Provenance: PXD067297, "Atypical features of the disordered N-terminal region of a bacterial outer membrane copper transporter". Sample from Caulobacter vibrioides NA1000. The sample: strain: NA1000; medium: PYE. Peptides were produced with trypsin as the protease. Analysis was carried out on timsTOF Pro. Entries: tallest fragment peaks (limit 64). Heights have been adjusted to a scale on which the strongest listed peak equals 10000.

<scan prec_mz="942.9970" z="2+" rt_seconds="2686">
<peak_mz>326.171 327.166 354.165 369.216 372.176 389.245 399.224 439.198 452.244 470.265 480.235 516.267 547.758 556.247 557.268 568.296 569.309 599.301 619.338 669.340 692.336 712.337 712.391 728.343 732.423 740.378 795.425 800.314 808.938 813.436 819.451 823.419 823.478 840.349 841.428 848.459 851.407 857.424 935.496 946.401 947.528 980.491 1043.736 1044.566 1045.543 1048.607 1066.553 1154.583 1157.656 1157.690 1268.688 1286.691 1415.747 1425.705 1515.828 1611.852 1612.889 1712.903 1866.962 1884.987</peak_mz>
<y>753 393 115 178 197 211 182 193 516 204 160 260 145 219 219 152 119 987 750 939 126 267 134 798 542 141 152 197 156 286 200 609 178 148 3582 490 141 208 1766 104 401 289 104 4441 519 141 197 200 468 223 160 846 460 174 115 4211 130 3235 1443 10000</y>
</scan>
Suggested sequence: TATPVEEIPQSIQ[Deamidated]TLTR
Match probability: 95%
Competing matches: none
Modified residues: deamidation on Q13 | Molecular formula: C81H137N21O30 | Error: -2.4 ppm | Intensity explained: 75% | Backbone bonds with an ion: 10 of 16 | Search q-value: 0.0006 | Organism: Caulobacter vibrioides | Stretches of unproven order: T1-A2, P4-V5, P9-Q10, Q13-T14, L15-R17
Ions assigned:
326.17 int(PVE)
354.17 int(EEI-H2O)
372.18 int(EEI)
389.25 y3
452.24 b5-H2O
470.27 b5
568.30 int(PVEEI)
599.30 b6
619.34 y5
728.34 b7
732.42 y6
813.44 a8
819.45 y7
823.42 b8-H2O
841.43 b8
1044.57 y9
1157.66 y10
1268.69 y11-H2O
1286.69 y11
1415.75 y12
1611.85 y14
1712.90 y15
1884.99 parent